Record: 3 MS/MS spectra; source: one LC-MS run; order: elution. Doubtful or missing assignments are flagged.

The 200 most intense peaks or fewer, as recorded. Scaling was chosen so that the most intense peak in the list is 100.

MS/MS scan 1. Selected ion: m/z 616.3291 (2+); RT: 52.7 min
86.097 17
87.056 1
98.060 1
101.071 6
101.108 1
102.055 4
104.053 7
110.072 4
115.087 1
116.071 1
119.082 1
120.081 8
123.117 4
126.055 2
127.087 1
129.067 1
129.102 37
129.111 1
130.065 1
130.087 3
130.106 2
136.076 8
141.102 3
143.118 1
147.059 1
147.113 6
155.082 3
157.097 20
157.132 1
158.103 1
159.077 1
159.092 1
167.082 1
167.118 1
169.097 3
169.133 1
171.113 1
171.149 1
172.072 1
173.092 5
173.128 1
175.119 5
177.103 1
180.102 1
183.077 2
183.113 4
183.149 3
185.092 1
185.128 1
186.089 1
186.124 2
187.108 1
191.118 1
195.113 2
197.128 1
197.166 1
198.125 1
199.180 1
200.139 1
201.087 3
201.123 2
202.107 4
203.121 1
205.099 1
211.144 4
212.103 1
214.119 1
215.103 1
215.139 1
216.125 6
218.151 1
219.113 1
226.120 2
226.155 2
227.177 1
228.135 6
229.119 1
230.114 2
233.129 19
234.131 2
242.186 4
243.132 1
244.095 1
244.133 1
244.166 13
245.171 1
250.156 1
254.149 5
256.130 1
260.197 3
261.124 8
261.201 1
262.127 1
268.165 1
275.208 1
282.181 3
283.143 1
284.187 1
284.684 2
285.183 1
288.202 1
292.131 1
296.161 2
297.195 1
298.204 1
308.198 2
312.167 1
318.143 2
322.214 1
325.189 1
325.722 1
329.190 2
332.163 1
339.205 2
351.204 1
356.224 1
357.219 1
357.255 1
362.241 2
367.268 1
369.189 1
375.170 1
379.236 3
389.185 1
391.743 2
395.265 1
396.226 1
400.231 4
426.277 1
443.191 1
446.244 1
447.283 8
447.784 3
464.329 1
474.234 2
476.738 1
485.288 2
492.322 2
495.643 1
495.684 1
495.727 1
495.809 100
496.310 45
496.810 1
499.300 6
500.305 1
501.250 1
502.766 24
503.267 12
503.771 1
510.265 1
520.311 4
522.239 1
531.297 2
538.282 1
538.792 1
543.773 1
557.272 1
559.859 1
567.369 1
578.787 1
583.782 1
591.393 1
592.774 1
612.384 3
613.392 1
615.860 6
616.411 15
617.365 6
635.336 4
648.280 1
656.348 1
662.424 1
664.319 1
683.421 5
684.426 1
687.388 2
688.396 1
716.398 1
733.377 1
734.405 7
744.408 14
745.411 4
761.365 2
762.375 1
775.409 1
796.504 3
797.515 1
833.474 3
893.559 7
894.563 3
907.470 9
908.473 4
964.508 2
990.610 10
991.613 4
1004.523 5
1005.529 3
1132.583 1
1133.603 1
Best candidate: VGAPYGGVC(pam)LPK, more likely than not
Annotated peaks:
* 86.097 = immonium L/I
* 101.108 = immonium K
* 129.102 = a2
* 130.087 = y1-NH3
* 136.076 = immonium Y
* 147.113 = y1
* 157.097 = b2
* 158.103 = b2 13C
* 200.139 = a3
* 214.119 = internal GGV
* 226.120 = internal GAP
* 226.155 = y2-H2O
* 228.135 = b3
* 244.166 = y2
* 245.171 = y2 13C
* 318.143 = internal PYG
* 325.189 = b4
* 332.163 = internal APY
* 389.185 = internal GAPY
* 474.234 = internal PYGGV
* 502.766 = y9++
* 503.267 = y9++ 13C
* 503.771 = y9++ 13C2
* 531.297 = y4
* 538.282 = y10++
* 648.280 = internal PYGGVC(pam)
* 687.388 = y6
* 688.396 = y6 13C
* 744.408 = y7
* 745.411 = y7 13C
* 907.470 = y8
* 908.473 = y8 13C
* 1004.523 = y9
* 1005.529 = y9 13C
* 1132.583 = y11

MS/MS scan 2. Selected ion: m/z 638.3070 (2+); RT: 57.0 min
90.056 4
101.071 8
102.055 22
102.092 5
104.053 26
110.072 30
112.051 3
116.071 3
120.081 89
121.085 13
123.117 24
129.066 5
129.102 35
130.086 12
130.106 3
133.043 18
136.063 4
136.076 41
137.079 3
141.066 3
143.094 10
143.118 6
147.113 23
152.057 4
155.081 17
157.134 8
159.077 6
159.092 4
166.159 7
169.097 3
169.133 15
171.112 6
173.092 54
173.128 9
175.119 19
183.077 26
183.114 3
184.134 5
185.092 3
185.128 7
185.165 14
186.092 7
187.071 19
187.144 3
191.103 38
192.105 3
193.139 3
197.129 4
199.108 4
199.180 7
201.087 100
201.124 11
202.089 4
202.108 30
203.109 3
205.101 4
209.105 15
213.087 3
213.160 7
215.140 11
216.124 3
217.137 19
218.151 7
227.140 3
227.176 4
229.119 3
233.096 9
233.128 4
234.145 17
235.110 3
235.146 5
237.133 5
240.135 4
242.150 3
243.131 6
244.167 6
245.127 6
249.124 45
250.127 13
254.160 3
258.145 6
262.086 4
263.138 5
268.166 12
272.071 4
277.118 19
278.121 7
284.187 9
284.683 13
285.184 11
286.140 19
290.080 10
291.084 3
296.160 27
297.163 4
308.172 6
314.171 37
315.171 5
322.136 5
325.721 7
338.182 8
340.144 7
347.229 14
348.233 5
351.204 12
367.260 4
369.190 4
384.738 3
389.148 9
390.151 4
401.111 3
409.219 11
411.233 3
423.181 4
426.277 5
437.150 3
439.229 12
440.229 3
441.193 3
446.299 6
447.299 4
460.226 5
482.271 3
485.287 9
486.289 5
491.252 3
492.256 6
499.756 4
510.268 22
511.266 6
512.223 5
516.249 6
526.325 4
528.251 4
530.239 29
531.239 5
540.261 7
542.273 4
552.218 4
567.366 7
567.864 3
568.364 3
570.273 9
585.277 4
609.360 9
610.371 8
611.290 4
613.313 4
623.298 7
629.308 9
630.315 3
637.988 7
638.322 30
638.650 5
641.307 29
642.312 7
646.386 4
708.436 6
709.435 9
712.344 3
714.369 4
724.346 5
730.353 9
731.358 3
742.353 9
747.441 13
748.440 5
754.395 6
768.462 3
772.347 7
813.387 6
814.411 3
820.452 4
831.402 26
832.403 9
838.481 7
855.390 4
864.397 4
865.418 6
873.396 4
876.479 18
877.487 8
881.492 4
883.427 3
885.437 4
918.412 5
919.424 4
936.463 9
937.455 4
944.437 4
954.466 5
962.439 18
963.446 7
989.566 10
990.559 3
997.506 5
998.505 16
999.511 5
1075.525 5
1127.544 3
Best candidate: EALMTTVHAMTA, almost certain
Monoisotopic mass: 1274.5999 Da
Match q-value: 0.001
Protein: Glyceraldehyde-3-phosphate dehydrogenase (GAP, D7FSU9)
Annotated peaks:
* 90.056 = y1
* 102.055 = a1
* 104.053 = immonium M
* 110.072 = immonium H
* 173.092 = a2
* 183.077 = b2-H2O
* 191.103 = y2
* 192.105 = y2 13C
* 201.087 = b2
* 202.089 = b2 13C
* 296.160 = b3-H2O
* 297.163 = b3-H2O 13C
* 308.172 = internal VHA
* 314.171 = b3
* 315.171 = b3 13C
* 338.182 = internal TVH
* 340.144 = internal HAM
* 409.219 = internal TVHA
* 439.229 = internal TTVH
* 440.229 = internal TTVH 13C
* 441.193 = internal HAMT
* 512.223 = y5-H2O
* 528.251 = b5-H2O
* 530.239 = y5
* 531.239 = y5 13C
* 629.308 = y6
* 630.315 = y6 13C
* 712.344 = y7-H2O
* 730.353 = y7
* 731.358 = y7 13C
* 813.387 = y8-H2O
* 831.402 = y8
* 832.403 = y8 13C
* 865.418 = b8-H2O
* 883.427 = b8
* 936.463 = b9-H2O
* 944.437 = y9-H2O
* 954.466 = b9
* 962.439 = y9
* 963.446 = y9 13C
* 1075.525 = y10

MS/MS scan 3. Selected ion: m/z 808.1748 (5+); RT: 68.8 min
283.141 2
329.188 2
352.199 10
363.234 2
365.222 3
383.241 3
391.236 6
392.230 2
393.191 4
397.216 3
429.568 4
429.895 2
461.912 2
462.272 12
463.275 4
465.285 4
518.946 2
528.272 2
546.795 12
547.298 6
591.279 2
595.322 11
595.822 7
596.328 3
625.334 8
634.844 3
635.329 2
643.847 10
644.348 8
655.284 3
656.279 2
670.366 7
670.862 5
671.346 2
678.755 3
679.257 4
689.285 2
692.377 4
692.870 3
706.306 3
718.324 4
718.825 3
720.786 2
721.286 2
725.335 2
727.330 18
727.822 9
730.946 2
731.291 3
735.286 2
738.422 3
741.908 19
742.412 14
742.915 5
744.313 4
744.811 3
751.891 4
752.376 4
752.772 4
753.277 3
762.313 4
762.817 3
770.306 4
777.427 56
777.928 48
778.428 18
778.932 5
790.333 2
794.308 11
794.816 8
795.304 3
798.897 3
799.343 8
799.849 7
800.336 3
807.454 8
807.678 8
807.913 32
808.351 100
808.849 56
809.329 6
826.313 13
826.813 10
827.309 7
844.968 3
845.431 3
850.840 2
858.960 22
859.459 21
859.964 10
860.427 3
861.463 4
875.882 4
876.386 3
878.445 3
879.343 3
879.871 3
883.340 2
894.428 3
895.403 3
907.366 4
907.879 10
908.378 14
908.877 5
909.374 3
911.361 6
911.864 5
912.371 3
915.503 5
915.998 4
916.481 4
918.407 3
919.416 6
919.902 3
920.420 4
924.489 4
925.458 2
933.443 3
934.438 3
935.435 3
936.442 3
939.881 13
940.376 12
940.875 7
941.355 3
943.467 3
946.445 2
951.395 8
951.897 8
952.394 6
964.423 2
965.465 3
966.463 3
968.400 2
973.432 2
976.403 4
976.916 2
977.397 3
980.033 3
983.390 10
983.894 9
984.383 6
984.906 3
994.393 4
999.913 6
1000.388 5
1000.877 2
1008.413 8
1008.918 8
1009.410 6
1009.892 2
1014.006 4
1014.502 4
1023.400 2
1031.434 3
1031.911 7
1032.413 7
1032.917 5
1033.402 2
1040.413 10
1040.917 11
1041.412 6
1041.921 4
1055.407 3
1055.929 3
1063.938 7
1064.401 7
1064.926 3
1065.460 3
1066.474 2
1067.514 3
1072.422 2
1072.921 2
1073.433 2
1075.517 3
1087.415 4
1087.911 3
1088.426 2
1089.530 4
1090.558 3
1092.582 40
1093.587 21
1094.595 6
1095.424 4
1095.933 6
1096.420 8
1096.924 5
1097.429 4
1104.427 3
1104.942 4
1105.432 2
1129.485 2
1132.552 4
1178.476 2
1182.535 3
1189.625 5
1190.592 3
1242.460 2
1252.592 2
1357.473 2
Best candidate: TIHITSRDPAPPPVAYLQNSGGIFMDM(diox)TSHDFDM(ox)AR, about even; else TIHITSRDPAPPPVAYLQNSGGIFM(diox)DMTSHDFDM(ox)AR, about even
Localization is not certain.
Protein: Inositol 2-dehydrogenase (Esi_0249_0030, D7FTB5)
Annotated peaks, taking the likeliest candidate:
* 352.199 = b3
* 391.236 = internal PPPV
* 393.191 = y3
* 397.216 = b11+++
* 429.568 = b12+++
* 461.912 = b13+++
* 462.272 = internal PPPVA
* 463.275 = internal PPPVA 13C
* 465.285 = b4
* 546.795 = b10++
* 547.298 = b10++ 13C
* 595.322 = b11++
* 595.822 = b11++ 13C
* 596.328 = b11++ 13C2
* 625.334 = internal PPPVAY
* 634.844 = b12-H2O++
* 635.329 = b12-NH3++
* 643.847 = b12++
* 644.348 = b12++ 13C
* 655.284 = y5
* 678.755 = y11-NH3++
* 679.257 = y11-NH3++ 13C
* 692.377 = b13++
* 741.908 = b14++
* 742.412 = b14++ 13C
* 742.915 = b14++ 13C2
* 752.772 = y12++
* 753.277 = y12++ 13C
* 770.306 = y6
* 777.427 = b15++
* 777.928 = b15++ 13C
* 778.428 = b15++ 13C2
* 778.932 = b15++ 13C3
* 794.308 = y13-CH4SO++
* 794.816 = y13-CH4SO++ 13C
* 826.313 = y13++
* 826.813 = y13++ 13C
* 827.309 = y13++ 13C2
* 858.960 = b16++
* 859.459 = b16++ 13C
* 859.964 = b16++ 13C2
* 907.366 = y7
* 907.879 = y16-CH4SO++
* 908.378 = y16-CH4SO++ 13C
* 908.877 = y16-CH4SO++ 13C2
* 909.374 = y16-CH4SO++ 13C3
* 911.361 = y15++
* 911.864 = y15++ 13C
* 912.371 = y15++ 13C2
* 915.503 = b17++
* 915.998 = b17++ 13C
* 924.489 = b8
* 939.881 = y16++
* 940.376 = y16++ 13C
* 940.875 = y16++ 13C2
* 951.395 = y17-CH4SO++
* 951.897 = y17-CH4SO++ 13C
* 952.394 = y17-CH4SO++ 13C2
* 976.403 = y8-H2O
* 983.390 = y17++
* 983.894 = y17++ 13C
* 994.393 = y8
* 1008.413 = y18-CH4SO++
* 1008.918 = y18-CH4SO++ 13C
* 1031.911 = y18-NH3++
* 1032.413 = y18-NH3++ 13C
* 1032.917 = y18-NH3++ 13C2
* 1040.413 = y18++
* 1040.917 = y18++ 13C
* 1041.412 = y18++ 13C2
* 1041.921 = y18++ 13C3
* 1092.582 = b10
* 1093.587 = b10 13C
* 1094.595 = b10 13C2
* 1095.424 = y19-H2O++
* 1095.933 = y19-NH3++
* 1104.427 = y19++
* 1189.625 = b11

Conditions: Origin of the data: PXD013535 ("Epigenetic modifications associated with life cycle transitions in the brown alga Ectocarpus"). Sample source (organism): Ectocarpus siliculosus. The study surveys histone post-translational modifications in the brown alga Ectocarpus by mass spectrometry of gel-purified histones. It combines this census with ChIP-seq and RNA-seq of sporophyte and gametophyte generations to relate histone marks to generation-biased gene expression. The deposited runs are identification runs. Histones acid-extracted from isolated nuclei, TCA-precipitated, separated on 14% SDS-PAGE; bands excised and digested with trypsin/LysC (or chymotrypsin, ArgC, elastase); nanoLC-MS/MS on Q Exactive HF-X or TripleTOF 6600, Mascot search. The sample: strain: Ec32; material: histones from isolated nuclei; extract: acid-extracted histones, SDS-PAGE gel band, protease digest. Enzyme used for proteolysis: trypsin. Acquisition: HCD on Q Exactive HF-X.